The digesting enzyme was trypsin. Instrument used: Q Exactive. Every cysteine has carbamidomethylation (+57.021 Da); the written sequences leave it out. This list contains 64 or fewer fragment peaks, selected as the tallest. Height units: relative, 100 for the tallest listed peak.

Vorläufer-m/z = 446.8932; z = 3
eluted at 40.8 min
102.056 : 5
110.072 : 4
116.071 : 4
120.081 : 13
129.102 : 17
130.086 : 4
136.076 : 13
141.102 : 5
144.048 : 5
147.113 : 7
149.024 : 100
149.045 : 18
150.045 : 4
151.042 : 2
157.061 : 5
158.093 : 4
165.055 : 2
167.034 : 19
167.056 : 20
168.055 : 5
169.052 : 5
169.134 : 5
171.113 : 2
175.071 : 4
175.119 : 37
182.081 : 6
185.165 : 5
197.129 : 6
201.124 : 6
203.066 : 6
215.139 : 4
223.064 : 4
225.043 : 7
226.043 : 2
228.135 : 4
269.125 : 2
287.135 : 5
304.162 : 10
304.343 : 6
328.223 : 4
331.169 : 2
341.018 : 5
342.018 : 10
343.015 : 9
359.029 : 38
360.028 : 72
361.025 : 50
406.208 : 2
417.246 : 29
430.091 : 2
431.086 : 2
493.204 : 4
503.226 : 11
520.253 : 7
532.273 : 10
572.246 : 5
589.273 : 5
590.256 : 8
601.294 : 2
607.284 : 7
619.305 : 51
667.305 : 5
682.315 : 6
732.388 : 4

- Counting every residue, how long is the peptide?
  It contains 11 residues.

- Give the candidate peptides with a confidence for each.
  KYNNSLSDIER (very high)

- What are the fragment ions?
  - Imm-E, 102.056
- Imm-Y, 136.076
- y1-NH3, 158.093
- y1, 175.119
- y2-NH3, 287.135
- y2, 304.162
- b3, 406.208
- y3, 417.246
- b4-NH3, 503.226
- b4, 520.253
- y4, 532.273
- b5-H2O, 589.273
- b5-NH3, 590.256
- y5-H2O, 601.294
- b5, 607.284
- y5, 619.305
- y6, 732.388

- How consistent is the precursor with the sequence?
  Error +0.2 ppm vs. calculated m/z 446.8931.